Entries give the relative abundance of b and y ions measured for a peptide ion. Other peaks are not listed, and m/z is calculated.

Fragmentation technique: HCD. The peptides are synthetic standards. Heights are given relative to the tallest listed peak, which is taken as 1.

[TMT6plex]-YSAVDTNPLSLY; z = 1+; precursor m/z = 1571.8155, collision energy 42
765.398 [1.00] b5
480.266 [0.90] b2
551.303 [0.81] b3
393.234 [0.56] b1
650.371 [0.27] b4
980.489 [0.18] b7
866.446 [0.12] b6
1077.541 [0.02] b8
182.081 [0.01] y1

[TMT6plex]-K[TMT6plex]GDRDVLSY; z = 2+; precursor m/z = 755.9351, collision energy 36
515.806 [1.00] b5++
752.394 [0.95] y6
759.477 [0.78] b3
621.882 [0.46] b7++
665.398 [0.37] b8++
565.340 [0.31] b6++
458.292 [0.28] b4++
587.428 [0.25] b1
924.442 [0.25] y8
269.113 [0.17] y2
182.081 [0.15] y1

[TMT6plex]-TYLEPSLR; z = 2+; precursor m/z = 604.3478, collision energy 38
472.288 [1.00] y4
736.408 [0.97] b4
175.119 [0.57] y1
607.365 [0.41] b3
494.281 [0.31] b2
331.218 [0.22] b1
877.478 [0.22] y7
920.493 [0.21] b6
714.414 [0.09] y6
1033.577 [0.09] b7
601.330 [0.08] y5
288.203 [0.06] y2
833.461 [0.02] b5

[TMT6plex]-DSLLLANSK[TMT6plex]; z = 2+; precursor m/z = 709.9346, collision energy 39
658.397 [1.00] b4
545.313 [0.86] b3
648.388 [0.66] y4
432.229 [0.59] b2
771.481 [0.55] b5
345.197 [0.51] b1
761.472 [0.47] y5
577.351 [0.46] y3
463.308 [0.32] y2
376.276 [0.29] y1
842.518 [0.29] b6
874.556 [0.25] y6
1074.672 [0.13] y8
956.561 [0.11] b7
987.640 [0.07] y7
1043.593 [0.04] b8

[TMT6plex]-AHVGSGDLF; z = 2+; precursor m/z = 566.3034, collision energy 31
427.222 [1.00] b7++
853.437 [0.23] b7
438.266 [0.12] b2
483.764 [0.09] b8++
537.335 [0.07] b3
166.086 [0.04] y1
297.682 [0.04] b4++
279.170 [0.03] y2
341.198 [0.03] b5++
369.708 [0.03] b6++
594.356 [0.03] b4
966.521 [0.03] b8
681.388 [0.02] b5
738.410 [0.02] b6
301.207 [0.01] b1

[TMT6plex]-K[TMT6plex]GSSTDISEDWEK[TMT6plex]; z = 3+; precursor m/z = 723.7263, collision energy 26
517.798 [1.00] b6++
739.891 [0.68] b10++
574.340 [0.36] b7++
691.398 [0.35] y3
682.377 [0.28] b9++
617.856 [0.23] b8++
376.276 [0.22] y1
505.318 [0.21] y2
806.425 [0.15] y4
1022.499 [0.13] y6
1135.583 [0.11] y7
832.930 [0.10] b11++
897.452 [0.10] b12++
935.467 [0.07] y5
409.760 [0.04] b4++
460.284 [0.04] b5++
366.244 [0.03] b3++
294.218 [0.02] b1++
346.202 [0.02] y3++
1034.588 [0.02] b6
511.753 [0.01] y6++
587.428 [0.01] b1
1478.774 [0.01] b10

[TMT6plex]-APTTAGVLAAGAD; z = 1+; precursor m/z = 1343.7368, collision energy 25
827.482 [1.00] b7
940.567 [0.90] b8
671.393 [0.71] b5
301.207 [0.69] b1
1011.604 [0.69] b9
1082.641 [0.67] b10
600.355 [0.33] b4
1043.537 [0.32] y12
728.414 [0.29] b6
499.308 [0.22] b3
1210.699 [0.15] b12
1139.662 [0.10] b11

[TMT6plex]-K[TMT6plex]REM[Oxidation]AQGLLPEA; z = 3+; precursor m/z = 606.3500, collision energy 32
316.150 [1.00] y3
694.908 [0.93] b8++
751.450 [0.72] b9++
638.366 [0.27] b7++
219.098 [0.07] y2
429.234 [0.04] y4
609.855 [0.03] b6++
436.790 [0.01] b3++
864.498 [0.01] b11++